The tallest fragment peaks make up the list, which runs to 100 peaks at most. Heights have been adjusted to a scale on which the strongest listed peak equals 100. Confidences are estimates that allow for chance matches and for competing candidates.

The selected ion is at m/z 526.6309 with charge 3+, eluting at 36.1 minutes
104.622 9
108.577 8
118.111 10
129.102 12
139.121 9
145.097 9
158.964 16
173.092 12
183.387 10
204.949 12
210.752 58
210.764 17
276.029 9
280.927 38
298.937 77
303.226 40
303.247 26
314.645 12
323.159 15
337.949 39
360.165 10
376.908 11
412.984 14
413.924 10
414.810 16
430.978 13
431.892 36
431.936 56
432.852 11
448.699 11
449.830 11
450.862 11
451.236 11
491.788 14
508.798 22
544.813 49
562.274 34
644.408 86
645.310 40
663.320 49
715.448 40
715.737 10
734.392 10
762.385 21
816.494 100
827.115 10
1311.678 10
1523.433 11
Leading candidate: RYGGQTVTAGSIIVR - 0.90
PTMs: none
Chemical formula: C68H116N22O21
Explained intensity: 35%
Species: Synechocystis sp.
Observed mass: 1576.871 Da
Order not fixed by the main ion series: R1-Q5, G10-R15
Matched peaks:
323.159  b6-H2O(2+)
360.165  b3-NH3
562.274  b5
644.408  y6
645.310  b6-H2O
663.320  b6
715.448  y7
734.392  a7
762.385  b7
816.494  y8

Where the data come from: Sample source (organism): Synechocystis sp. PCC 6803. The protease here was trypsin. Measured on Q Exactive HF.